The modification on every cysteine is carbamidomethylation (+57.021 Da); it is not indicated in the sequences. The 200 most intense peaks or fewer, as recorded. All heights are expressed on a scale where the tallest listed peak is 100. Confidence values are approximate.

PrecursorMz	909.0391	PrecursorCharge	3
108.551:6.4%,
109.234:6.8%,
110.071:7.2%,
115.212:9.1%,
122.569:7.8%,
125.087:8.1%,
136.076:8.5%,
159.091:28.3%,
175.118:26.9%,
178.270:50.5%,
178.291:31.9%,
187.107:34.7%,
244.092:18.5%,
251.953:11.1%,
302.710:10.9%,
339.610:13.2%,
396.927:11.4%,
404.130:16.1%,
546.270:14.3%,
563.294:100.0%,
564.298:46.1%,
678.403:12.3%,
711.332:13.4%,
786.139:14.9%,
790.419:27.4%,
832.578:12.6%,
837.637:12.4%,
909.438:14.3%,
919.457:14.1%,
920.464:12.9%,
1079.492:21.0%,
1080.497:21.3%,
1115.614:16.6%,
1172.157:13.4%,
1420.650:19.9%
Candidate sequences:
- DVNECAEGSPCSPGWCENLPGSFR [0.60]
Precursor neutral mass: 2724.095 Da
Assignments: W immonium at 159.091; y1 at 175.118; a2 at 187.107; internal-NE at 244.092; y5-NH3 at 546.270; y5 at 563.294; y5 iso1 at 564.298; y7 at 790.419; y8 at 919.457; y8 iso1 at 920.464; y9 at 1079.492; y9 iso1 at 1080.497

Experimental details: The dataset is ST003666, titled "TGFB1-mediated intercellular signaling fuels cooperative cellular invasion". This sample is of Homo sapiens origin. The sample: material: conditioned medium; strain: follower subpopulation. Digestion of the proteins employed trypsin. Which instrument and fragmentation? Thermo Orbitrap Fusion Lumos Tribrid and HCD.